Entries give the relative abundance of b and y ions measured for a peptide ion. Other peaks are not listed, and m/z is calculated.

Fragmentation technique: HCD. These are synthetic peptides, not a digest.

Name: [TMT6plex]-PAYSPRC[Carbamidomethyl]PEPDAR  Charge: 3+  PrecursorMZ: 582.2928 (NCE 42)
<pre>
mz=175.119, h=35, assignment=y1
mz=246.156, h=100, assignment=y2
mz=342.669, h=1, assignment=y6^2
mz=361.183, h=2, assignment=y3
mz=398.260, h=16, assignment=b2
mz=451.258, h=12, assignment=b6^2
mz=458.236, h=29, assignment=y4
mz=531.274, h=6, assignment=b7^2
mz=549.261, h=3, assignment=y9^2
mz=561.323, h=19, assignment=b3
mz=587.278, h=2, assignment=y5
mz=644.321, h=13, assignment=b9^2
mz=648.355, h=21, assignment=b4
mz=674.309, h=2, assignment=y11^2
mz=684.331, h=19, assignment=y6
mz=709.828, h=1, assignment=y12^2
mz=750.361, h=21, assignment=b11^2
mz=785.880, h=4, assignment=b12^2
mz=844.362, h=7, assignment=y7
</pre>

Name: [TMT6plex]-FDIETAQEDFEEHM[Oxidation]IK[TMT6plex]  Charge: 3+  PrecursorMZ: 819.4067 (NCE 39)
<pre>
mz=376.276, h=100, assignment=y1
mz=377.239, h=13, assignment=b1
mz=387.231, h=22, assignment=y4^2
mz=451.752, h=2, assignment=y5^2
mz=489.360, h=83, assignment=y2
mz=492.266, h=69, assignment=b2
mz=589.807, h=3, assignment=y7^2
mz=605.350, h=31, assignment=b3
mz=636.395, h=19, assignment=y3
mz=734.392, h=49, assignment=b4
mz=773.454, h=8, assignment=y4
mz=835.440, h=35, assignment=b5
mz=902.497, h=2, assignment=y5
mz=906.477, h=30, assignment=b6
mz=910.912, h=5, assignment=b13^2
mz=1031.539, h=1, assignment=y6
mz=1034.536, h=15, assignment=b7
mz=1163.578, h=7, assignment=b8
mz=1278.605, h=21, assignment=b9
mz=1425.674, h=3, assignment=b10
mz=1554.716, h=4, assignment=b11
mz=1683.759, h=3, assignment=b12
</pre>

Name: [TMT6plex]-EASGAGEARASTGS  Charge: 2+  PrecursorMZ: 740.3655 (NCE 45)
<pre>
mz=106.050, h=4, assignment=y1
mz=163.071, h=9, assignment=y2
mz=264.119, h=6, assignment=y3
mz=359.213, h=100, assignment=b1
mz=422.188, h=2, assignment=y5
mz=430.250, h=42, assignment=b2
mz=517.282, h=25, assignment=b3
mz=529.775, h=15, assignment=b9^2
mz=561.263, h=11, assignment=y13^2
mz=574.303, h=43, assignment=b4
mz=578.289, h=7, assignment=y6
mz=645.341, h=52, assignment=b5
mz=649.326, h=57, assignment=y7
mz=702.362, h=59, assignment=b6
mz=778.369, h=3, assignment=y8
mz=831.405, h=66, assignment=b7
mz=835.390, h=5, assignment=y9
mz=902.442, h=21, assignment=b8
mz=906.428, h=3, assignment=y10
mz=963.449, h=14, assignment=y11
mz=1050.481, h=13, assignment=y12
mz=1121.518, h=20, assignment=y13
</pre>

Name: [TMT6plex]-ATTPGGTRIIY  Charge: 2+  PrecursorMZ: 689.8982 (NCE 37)
<pre>
mz=182.081, h=6, assignment=y1
mz=295.165, h=8, assignment=y2
mz=301.207, h=52, assignment=b1
mz=402.255, h=39, assignment=b2
mz=438.751, h=2, assignment=y8^2
mz=486.277, h=100, assignment=b8^2
mz=503.303, h=75, assignment=b3
mz=542.819, h=27, assignment=b9^2
mz=564.350, h=6, assignment=y4
mz=599.361, h=30, assignment=b10^2
mz=657.377, h=24, assignment=b5
mz=714.398, h=27, assignment=b6
mz=722.420, h=4, assignment=y6
mz=779.441, h=8, assignment=y7
mz=815.446, h=17, assignment=b7
mz=876.494, h=65, assignment=y8
mz=971.547, h=2, assignment=b8
mz=977.541, h=20, assignment=y9
mz=1078.589, h=41, assignment=y10
</pre>

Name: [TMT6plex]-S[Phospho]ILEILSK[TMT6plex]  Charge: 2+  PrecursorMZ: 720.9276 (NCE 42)
<pre>
mz=376.276, h=62, assignment=y1
mz=397.169, h=44, assignment=b1
mz=463.308, h=100, assignment=y2
mz=510.253, h=2, assignment=b2
mz=576.392, h=77, assignment=y3
mz=623.337, h=10, assignment=b3
mz=689.476, h=43, assignment=y4
mz=752.379, h=14, assignment=b4
mz=818.518, h=29, assignment=y5
mz=865.463, h=3, assignment=b5
mz=931.603, h=24, assignment=y6
mz=978.547, h=1, assignment=b6
mz=1044.687, h=8, assignment=y7
</pre>

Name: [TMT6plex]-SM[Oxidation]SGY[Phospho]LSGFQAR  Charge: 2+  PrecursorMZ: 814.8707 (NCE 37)
<pre>
mz=175.119, h=100, assignment=y1
mz=246.156, h=33, assignment=y2
mz=317.202, h=64, assignment=b1
mz=374.215, h=22, assignment=y3
mz=464.238, h=11, assignment=b2
mz=521.283, h=14, assignment=y4
mz=551.270, h=4, assignment=b3
mz=578.305, h=31, assignment=y5
mz=608.291, h=5, assignment=b4
mz=665.337, h=18, assignment=y6
mz=778.421, h=11, assignment=y7
mz=851.321, h=10, assignment=b5
mz=964.405, h=4, assignment=b6
mz=1021.450, h=4, assignment=y8
mz=1051.437, h=1, assignment=b7
mz=1078.472, h=19, assignment=y9
mz=1108.458, h=6, assignment=b8
mz=1165.504, h=18, assignment=y10
mz=1383.585, h=2, assignment=b10
mz=1454.622, h=2, assignment=b11
</pre>

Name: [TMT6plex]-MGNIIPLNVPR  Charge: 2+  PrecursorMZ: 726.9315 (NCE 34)
<pre>
mz=175.119, h=9, assignment=y1
mz=272.172, h=26, assignment=y2
mz=361.211, h=28, assignment=b1
mz=371.240, h=7, assignment=y3
mz=418.232, h=10, assignment=b2
mz=485.283, h=3, assignment=y4
mz=532.275, h=28, assignment=b3
mz=598.367, h=2, assignment=y5
mz=645.359, h=53, assignment=b4
mz=695.420, h=61, assignment=y6
mz=758.443, h=100, assignment=b5
mz=808.504, h=21, assignment=y7
mz=921.588, h=8, assignment=y8
mz=968.580, h=6, assignment=b7
mz=1035.631, h=7, assignment=y9
mz=1082.623, h=16, assignment=b8
mz=1092.652, h=31, assignment=y10
mz=1181.691, h=13, assignment=b9
</pre>

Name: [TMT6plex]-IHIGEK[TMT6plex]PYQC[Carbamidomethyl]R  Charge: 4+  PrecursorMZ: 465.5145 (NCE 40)
<pre>
mz=175.119, h=28, assignment=y1
mz=240.660, h=17, assignment=b2^2
mz=297.202, h=2, assignment=b3^2
mz=325.713, h=6, assignment=b4^2
mz=335.150, h=5, assignment=y2
mz=343.254, h=100, assignment=b1
mz=362.166, h=3, assignment=y5^2
mz=379.578, h=4, assignment=b6^3
mz=390.234, h=4, assignment=b5^2
mz=463.208, h=9, assignment=y3
mz=480.313, h=93, assignment=b2
mz=540.795, h=13, assignment=y6^2
mz=568.863, h=3, assignment=b6^2
mz=593.397, h=3, assignment=b3
mz=605.316, h=5, assignment=y7^2
mz=626.271, h=16, assignment=y4
mz=633.827, h=42, assignment=y8^2
mz=650.419, h=2, assignment=b4
mz=690.369, h=7, assignment=y9^2
mz=723.324, h=38, assignment=y5
mz=779.461, h=3, assignment=b5
</pre>

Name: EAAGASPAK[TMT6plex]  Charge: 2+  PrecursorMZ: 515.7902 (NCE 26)
<pre>
mz=201.087, h=7, assignment=b2
mz=316.202, h=7, assignment=y4^2
mz=329.146, h=9, assignment=b4
mz=400.183, h=14, assignment=b5
mz=415.750, h=17, assignment=y7^2
mz=487.215, h=15, assignment=b6
mz=544.366, h=100, assignment=y3
mz=631.398, h=49, assignment=y4
mz=702.435, h=8, assignment=y5
mz=759.456, h=13, assignment=y6
</pre>

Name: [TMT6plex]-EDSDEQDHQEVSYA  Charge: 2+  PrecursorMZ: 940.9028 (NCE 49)
<pre>
mz=253.118, h=2, assignment=y2
mz=340.150, h=2, assignment=y3
mz=359.213, h=26, assignment=b1
mz=474.240, h=55, assignment=b2
mz=561.272, h=16, assignment=b3
mz=593.247, h=9, assignment=b8^2
mz=657.276, h=3, assignment=b9^2
mz=676.299, h=100, assignment=b4
mz=805.341, h=34, assignment=b5
mz=933.400, h=15, assignment=b6
mz=1048.427, h=52, assignment=b7
mz=1185.486, h=1, assignment=b8
</pre>

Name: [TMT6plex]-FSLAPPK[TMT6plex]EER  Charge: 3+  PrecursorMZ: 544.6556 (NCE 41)
<pre>
mz=175.119, h=83, assignment=y1
mz=304.162, h=84, assignment=y2
mz=377.239, h=33, assignment=b1
mz=433.204, h=5, assignment=y3
mz=444.261, h=5, assignment=y5^2
mz=464.271, h=85, assignment=b2
mz=492.787, h=59, assignment=y6^2
mz=528.306, h=16, assignment=y7^2
mz=577.355, h=97, assignment=b3
mz=584.848, h=8, assignment=y8^2
mz=600.381, h=9, assignment=b7^2
mz=628.364, h=24, assignment=y9^2
mz=648.392, h=100, assignment=b4
mz=664.903, h=21, assignment=b8^2
mz=729.424, h=17, assignment=b9^2
mz=745.445, h=2, assignment=b5
mz=790.462, h=4, assignment=y4
mz=887.515, h=26, assignment=y5
mz=984.568, h=66, assignment=y6
mz=1055.605, h=21, assignment=y7
mz=1168.689, h=6, assignment=y8
mz=1255.721, h=14, assignment=y9
</pre>

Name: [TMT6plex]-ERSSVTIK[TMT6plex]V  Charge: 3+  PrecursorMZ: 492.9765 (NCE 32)
<pre>
mz=118.086, h=6, assignment=y1
mz=258.161, h=23, assignment=b2^2
mz=301.677, h=14, assignment=b3^2
mz=345.193, h=17, assignment=b4^2
mz=394.727, h=11, assignment=b5^2
mz=445.251, h=32, assignment=b6^2
mz=475.344, h=100, assignment=y2
mz=501.793, h=17, assignment=b7^2
mz=559.858, h=15, assignment=y8^2
mz=588.428, h=39, assignment=y3
mz=689.476, h=42, assignment=y4
mz=788.544, h=7, assignment=y5
mz=875.576, h=6, assignment=y6
mz=889.494, h=4, assignment=b6
mz=962.608, h=5, assignment=y7
</pre>

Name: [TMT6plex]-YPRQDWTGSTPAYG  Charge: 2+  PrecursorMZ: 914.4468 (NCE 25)
<pre>
mz=239.103, h=21, assignment=y2
mz=310.140, h=3, assignment=y3
mz=393.234, h=32, assignment=b1
mz=407.193, h=65, assignment=y4
mz=490.286, h=2, assignment=b2
mz=508.240, h=8, assignment=y5
mz=588.804, h=5, assignment=b7^2
mz=617.314, h=4, assignment=b8^2
mz=646.387, h=2, assignment=b3
mz=660.830, h=8, assignment=b9^2
mz=711.354, h=54, assignment=b10^2
mz=718.334, h=2, assignment=y13^2
mz=753.341, h=3, assignment=y8
mz=759.881, h=7, assignment=b11^2
mz=774.446, h=3, assignment=b4
mz=795.399, h=100, assignment=b12^2
mz=876.931, h=98, assignment=b13^2
mz=889.473, h=42, assignment=b5
mz=939.421, h=15, assignment=y9
mz=1075.552, h=3, assignment=b6
mz=1176.600, h=6, assignment=b7
mz=1233.621, h=2, assignment=b8
mz=1320.653, h=5, assignment=b9
mz=1421.701, h=32, assignment=b10
mz=1435.660, h=20, assignment=y13
</pre>